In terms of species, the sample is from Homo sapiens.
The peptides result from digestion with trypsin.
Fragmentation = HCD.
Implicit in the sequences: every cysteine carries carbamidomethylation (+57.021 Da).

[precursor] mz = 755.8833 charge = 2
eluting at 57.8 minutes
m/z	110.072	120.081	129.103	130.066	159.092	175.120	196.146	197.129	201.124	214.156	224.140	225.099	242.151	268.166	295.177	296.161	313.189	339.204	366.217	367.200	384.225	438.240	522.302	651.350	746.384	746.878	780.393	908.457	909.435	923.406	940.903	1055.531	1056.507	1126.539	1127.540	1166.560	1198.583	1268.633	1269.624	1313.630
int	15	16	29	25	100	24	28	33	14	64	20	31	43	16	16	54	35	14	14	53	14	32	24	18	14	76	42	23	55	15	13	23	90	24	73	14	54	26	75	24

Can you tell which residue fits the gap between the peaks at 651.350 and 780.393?
With a residue mass of 129.043, glutamate (E) matches the gap of 129.043.

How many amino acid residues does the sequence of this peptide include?
It has 13 residues.

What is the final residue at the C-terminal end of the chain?
Arginine [R].

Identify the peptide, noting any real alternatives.
QLAAAFQ[Deamidated]EEFTVR
P(correct): 99%

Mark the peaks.
175.120  y1+
522.302  y4+
651.350  y5+
780.393  y6+
909.435  y7+
1056.507  y8+
1127.540  y9+
1198.583  y10+
1269.624  y11+
242.151  b2+
313.189  b3+
384.225  b4+
224.140  b2-H2O+
295.177  b3-H2O+
296.161  b3-NH3+
366.217  b4-H2O+
367.200  b4-NH3+
438.240  b5-NH3+
214.156  a2+
746.878  p-H2O++
201.124  int TV
120.081  F immonium

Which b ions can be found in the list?
b2, b3 and b4.

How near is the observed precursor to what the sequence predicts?
Referenced to the computed m/z of 755.8805, the error is +3.8 ppm.